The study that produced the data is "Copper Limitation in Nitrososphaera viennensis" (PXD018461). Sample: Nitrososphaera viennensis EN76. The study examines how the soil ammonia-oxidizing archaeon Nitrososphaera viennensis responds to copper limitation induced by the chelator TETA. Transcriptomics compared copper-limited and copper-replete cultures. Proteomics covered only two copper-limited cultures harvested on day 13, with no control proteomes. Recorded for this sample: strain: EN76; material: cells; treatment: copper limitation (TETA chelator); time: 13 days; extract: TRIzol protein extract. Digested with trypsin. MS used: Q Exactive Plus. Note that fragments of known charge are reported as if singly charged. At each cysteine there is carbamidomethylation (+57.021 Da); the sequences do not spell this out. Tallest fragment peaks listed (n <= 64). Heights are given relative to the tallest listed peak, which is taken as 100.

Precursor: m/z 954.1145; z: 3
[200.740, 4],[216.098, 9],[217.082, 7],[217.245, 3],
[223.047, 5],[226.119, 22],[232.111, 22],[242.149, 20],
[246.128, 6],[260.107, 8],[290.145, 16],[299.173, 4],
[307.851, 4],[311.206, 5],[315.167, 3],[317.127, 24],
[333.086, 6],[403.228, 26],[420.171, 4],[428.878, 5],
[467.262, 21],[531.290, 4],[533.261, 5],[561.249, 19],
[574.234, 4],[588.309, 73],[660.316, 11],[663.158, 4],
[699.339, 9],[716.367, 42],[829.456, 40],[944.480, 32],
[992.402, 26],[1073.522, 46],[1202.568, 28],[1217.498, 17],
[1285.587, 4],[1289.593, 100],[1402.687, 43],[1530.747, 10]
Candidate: CVGMLVDGCPAGLQLSEEDIQGQLDR
Conf.: 99%
Modified residues: only the fixed ones
Formula: C117H194N34O43S3
Theoretical neutral mass: 2859.3201 Da
Intensity explained: 92%
Backbone bonds with an ion: 18 of 25
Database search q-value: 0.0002
Protein match: Chorismate synthase (aroC, A0A060HMH8)
Assigned peaks:
- int(SE), 217.082
- int(PAG), 226.119
- a2, 232.111
- int(LQ), 242.149
- b2, 260.107
- y2, 290.145
- int(GLQ), 299.173
- b3, 317.127
- int(DGC), 333.086
- y3, 403.228
- int(PAGLQ), 467.262
- y4, 531.290
- a5, 533.261
- b5, 561.249
- y5, 588.309
- b6, 660.316
- y6-NH3, 699.339
- y6, 716.367
- y7, 829.456
- y8, 944.480
- b9, 992.402
- y9, 1073.522
- y10, 1202.568
- b12, 1217.498
- y11, 1289.593
- y12, 1402.687
- y13, 1530.747